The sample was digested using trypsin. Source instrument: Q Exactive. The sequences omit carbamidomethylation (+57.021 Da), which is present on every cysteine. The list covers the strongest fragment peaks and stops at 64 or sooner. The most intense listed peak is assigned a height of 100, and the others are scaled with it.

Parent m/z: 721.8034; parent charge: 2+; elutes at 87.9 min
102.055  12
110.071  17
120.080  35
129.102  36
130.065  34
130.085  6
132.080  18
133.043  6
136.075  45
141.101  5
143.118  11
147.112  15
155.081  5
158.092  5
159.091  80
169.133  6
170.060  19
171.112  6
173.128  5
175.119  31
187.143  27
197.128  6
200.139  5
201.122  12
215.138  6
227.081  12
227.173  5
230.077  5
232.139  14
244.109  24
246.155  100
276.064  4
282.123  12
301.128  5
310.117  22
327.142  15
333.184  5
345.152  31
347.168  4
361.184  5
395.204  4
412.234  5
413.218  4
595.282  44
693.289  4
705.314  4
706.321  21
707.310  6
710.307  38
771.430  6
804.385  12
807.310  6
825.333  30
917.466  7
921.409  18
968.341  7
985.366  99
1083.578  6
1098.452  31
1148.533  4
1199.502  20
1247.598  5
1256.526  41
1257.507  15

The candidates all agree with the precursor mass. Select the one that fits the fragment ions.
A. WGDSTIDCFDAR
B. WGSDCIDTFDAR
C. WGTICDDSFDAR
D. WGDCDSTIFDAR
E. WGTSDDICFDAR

Option C.

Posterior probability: 0.99
Identified fragments: 246.155 is y2 | 985.366 is y8 | 159.091 is W immonium | 595.282 is y5 | 1256.526 is y11 | 710.307 is y6 | 120.080 is F immonium | 175.119 is y1 | 345.152 is b3 | 1098.452 is y9 | 825.333 is y7 | 187.143 is TI-CO internal | 244.109 is b2 | 1199.502 is y10 | 327.142 is b3-H2O | 968.341 is y8-NH3 | 215.138 is TI internal | 133.043 is C(cam) immonium | 197.128 is TI-H2O internal | 158.092 is y1-NH3 | 361.184 is y3 | 693.289 is y6-NH3 | 276.064 is CD internal